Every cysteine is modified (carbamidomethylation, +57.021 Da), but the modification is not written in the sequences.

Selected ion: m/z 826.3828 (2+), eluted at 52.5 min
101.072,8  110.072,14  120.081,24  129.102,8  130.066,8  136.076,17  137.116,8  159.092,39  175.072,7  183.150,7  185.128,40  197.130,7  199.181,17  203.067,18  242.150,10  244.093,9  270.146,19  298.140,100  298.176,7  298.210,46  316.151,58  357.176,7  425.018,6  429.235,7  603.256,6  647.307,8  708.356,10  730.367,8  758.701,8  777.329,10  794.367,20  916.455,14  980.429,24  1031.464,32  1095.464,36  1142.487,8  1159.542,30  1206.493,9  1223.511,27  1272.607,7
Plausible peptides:
1) DSLLQDGEFSM[Oxidation]DLR[Label:13C(6)15N(4)] (near certain, 99%)
Formula: C62[13C]6H108N14[15N]4O27S
Theoretical neutral mass: 1650.7435 Da
Precursor error: +4.6 ppm
Intensity explained: 67%
Bonds covered: 9 of 13
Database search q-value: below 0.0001
Precursor neutral mass: 1650.751 Da
Peak labels:
101.072,8(immonium Q)  110.072,14(none)  120.081,24(immonium F)  129.102,8(none)  130.066,8(none)  136.076,17(none)  137.116,8(none)  159.092,39(none)  175.072,7(a2+)  183.150,7(none)  185.128,40(y1+)  197.130,7(none)  199.181,17(none)  203.067,18(b2+)  242.150,10(LQ internal)  244.093,9(QD internal)  270.146,19(none)  298.140,100(b3-H2O+)  298.176,7(none)  298.210,46(y2+)  316.151,58(b3+)  357.176,7(LQD internal)  425.018,6(none)  429.235,7(b4+)  603.256,6(y10-H2O++)  647.307,8(y5+)  708.356,10(none)  730.367,8(none)  758.701,8(none)  777.329,10(none)  794.367,20(y6+)  916.455,14(none)  980.429,24(y8+)  1031.464,32(y9-CH4SO+)  1095.464,36(y9+)  1142.487,8(none)  1159.542,30(none)  1206.493,9(y10-NH3+)  1223.511,27(y10+)  1272.607,7(y11-CH4SO+)

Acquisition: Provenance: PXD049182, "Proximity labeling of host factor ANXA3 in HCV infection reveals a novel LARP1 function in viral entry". Experimental condition: organism: Homo sapiens; hepatitis C virus; strain: Huh7.5; material: cell lysate streptavidin pull-down; extract: biotinylated proteins, streptavidin enrichment, in-gel trypsin digest. Digestion: trypsin. Fragment spectra were generated by HCD and measured on Q Exactive.